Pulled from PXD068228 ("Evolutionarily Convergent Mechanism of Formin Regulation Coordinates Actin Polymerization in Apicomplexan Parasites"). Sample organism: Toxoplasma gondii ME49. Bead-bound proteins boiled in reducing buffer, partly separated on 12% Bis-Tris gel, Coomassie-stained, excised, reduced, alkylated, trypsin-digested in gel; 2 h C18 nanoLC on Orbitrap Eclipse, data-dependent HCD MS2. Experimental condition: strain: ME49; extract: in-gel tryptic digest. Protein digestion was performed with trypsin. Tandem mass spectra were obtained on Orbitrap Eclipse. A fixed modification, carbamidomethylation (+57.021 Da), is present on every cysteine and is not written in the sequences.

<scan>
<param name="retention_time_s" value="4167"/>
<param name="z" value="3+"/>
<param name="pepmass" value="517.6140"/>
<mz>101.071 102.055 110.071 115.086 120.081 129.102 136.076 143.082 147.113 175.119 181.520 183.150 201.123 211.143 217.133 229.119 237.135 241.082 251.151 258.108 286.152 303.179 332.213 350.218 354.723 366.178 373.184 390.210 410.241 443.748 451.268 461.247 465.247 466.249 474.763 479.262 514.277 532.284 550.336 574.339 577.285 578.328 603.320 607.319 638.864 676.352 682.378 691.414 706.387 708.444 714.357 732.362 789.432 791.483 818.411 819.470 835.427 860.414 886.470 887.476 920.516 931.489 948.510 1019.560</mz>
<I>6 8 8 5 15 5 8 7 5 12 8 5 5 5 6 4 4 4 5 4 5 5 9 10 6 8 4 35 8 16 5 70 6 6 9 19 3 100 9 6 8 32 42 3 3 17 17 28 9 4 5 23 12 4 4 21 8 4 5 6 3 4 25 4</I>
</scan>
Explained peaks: 101.071 is Q immonium; 102.055 is E immonium; 110.071 is H immonium; 115.086 is int. AA-CO; 143.082 is int. AA; 175.119 is y1; 201.123 is a2; 229.119 is b2; 237.135 is int. HV; 251.151 is int. LH; 258.108 is int. QE; 286.152 is y2-NH3; 303.179 is y2; 350.218 is int. LHV; 366.178 is int. DLH; 373.184 is y3-NH3; 390.210 is y3; 410.241 is b7++; 451.268 is a4; 461.247 is y4; 465.247 is int. DLHV; 466.249 is b8-NH3++; 474.763 is b8++; 479.262 is b4; 514.277 is y5-H2O; 532.284 is y5; 550.336 is a5; 578.328 is b5; 603.320 is y6; 691.414 is b6; 714.357 is y7-H2O; 732.362 is y7; 791.483 is a7; 819.470 is b7; 860.414 is y8; 920.516 is a8; 931.489 is b8-NH3; 948.510 is b8; 1019.560 is b9
Leading candidate: LDLHVLQEAAASQR [0.99]
PTMs: none
Theoretical neutral mass: 1549.8213 Da
Precursor error: -0.7 ppm
Share of listed intensity explained: 74%
Bond coverage: 11 of 13
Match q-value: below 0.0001
Taxon: Toxoplasma gondii